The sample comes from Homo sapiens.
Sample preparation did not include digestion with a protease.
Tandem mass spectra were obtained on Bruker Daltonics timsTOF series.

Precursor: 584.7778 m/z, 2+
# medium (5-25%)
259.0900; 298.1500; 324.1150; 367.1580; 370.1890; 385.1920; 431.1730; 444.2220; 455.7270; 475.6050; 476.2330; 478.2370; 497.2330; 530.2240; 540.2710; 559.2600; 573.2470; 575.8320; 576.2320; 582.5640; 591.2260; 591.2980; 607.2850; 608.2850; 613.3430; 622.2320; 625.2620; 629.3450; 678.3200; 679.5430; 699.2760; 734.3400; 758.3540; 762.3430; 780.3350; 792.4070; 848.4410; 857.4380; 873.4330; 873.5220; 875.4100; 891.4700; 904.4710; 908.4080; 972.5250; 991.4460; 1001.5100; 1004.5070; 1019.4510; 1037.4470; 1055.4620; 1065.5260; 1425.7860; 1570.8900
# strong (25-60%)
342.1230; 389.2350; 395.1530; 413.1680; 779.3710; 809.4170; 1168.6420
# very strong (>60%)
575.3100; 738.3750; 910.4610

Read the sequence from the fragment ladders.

The neutral mass of the precursor (m/z 584.7778, 2+) is 1167.541 Da.

For the y series, read from the C-terminus and start from water plus a proton (19.018):
y 389.2350: +370.2172 = a gap (residues unknown)
y 575.3100: +186.0750 = W
y 738.3750: +163.0650 = Y
y 809.4170: +71.0420 = A
y 910.4610: +101.0440 = T
The gap from the last y ion to the whole peptide (MH+) is 258.09, which corresponds to perhaps E + E

b fragments, read from the N-terminus, starting with one proton (1.007):
b2 259.0900: +258.0827 = perhaps E + E
b4 431.1730: +172.0830 = a gap that may be A + T (this step gives no order)
b 908.4080: +477.2350 = a gap (residues unknown)
b 1037.4470: +129.0390 = E
The last b ion falls 113.09 short of MH+ minus water, which corresponds to L/I

Given the precursor mass, the b ion at 908.4080 and the y ion at 389.2350 break bonds that are 128.09 apart: K

These singly charged ions give only part of the sequence: (258.0827 Da)TAYWKEL. Any L could be I.

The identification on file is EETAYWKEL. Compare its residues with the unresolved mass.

The gap of 258.0827 is EE, calculated 258.085.
The peptide's calculated mass is 1167.545 Da.

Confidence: good, 95%
What each peak is: y3 389.2350, y4 575.3100, y5 738.3750, y6 809.4170, y7 910.4610, y7++ 455.7270, b2 259.0900, b4 431.1730, b7 908.4080, b8 1037.4470, b3-H2O 342.1230, b4-H2O 413.1680, b5-H2O 576.2320, b8-H2O 1019.4510, WKE internal 444.2220, YWK internal 478.2370, YWKE internal 607.2850